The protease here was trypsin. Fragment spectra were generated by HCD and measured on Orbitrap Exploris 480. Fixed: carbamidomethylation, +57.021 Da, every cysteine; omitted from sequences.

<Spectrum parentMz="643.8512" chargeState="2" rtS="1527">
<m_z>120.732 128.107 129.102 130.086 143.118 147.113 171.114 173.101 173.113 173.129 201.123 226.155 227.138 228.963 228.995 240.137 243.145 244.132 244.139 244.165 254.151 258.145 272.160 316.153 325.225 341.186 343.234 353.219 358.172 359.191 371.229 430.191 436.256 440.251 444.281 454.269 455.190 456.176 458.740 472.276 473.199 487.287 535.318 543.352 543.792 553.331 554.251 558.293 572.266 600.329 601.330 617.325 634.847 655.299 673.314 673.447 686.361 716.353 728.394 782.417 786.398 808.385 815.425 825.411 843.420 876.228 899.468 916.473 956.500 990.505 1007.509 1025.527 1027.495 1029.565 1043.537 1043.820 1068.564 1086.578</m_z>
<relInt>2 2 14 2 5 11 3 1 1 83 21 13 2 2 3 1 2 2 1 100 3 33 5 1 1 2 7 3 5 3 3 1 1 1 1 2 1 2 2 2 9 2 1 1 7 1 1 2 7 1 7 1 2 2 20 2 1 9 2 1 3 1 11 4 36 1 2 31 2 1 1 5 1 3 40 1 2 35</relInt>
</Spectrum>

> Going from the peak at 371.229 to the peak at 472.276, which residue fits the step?
Difference 101.047, in line with threonine (T) (residue mass 101.048).

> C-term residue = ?
Lysine, i.e. K.

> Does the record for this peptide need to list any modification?
No, there is none to report.

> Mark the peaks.
147.113: y1 +K
244.165: y2 +P
359.191: y3 +D
487.287: y4 +K
601.330: y5 +N
716.353: y6 +D
815.425: y7 +V
916.473: y8 +T
458.740: y8^2+
1029.565: y9 +L
1086.578: y10 +G
543.792: y10^2+
600.329: y11^2+ +I
201.123: b2 +SI
258.145: b3 +G
371.229: b4 +L
472.276: b5 +T
1043.537: b10
129.102: y1-H2O
130.086: y1-NH3
226.155: y2-H2O
227.138: y2-NH3
1068.564: y10-H2O
240.137: b3-H2O
353.219: b4-H2O
454.269: b5-H2O
553.331: b6-H2O
1025.527: b10-H2O
173.129: a2
343.234: a4
444.281: a5
634.847: prec-H2O^2+
143.118: IG-CO internal
171.114: IG internal
243.145: NK internal
254.151: GLT-H2O internal
272.160: GLT internal
358.172: DNK internal
430.191: TVDN internal
473.199: DNKD internal

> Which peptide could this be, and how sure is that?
{"SIGLTVDNKDPK": 0.99}

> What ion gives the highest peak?
The peak at m/z 244.165 is y2: the last 2 residues (PK), charge 1+.

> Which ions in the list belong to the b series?
b2, b3, b4, b5 and b10.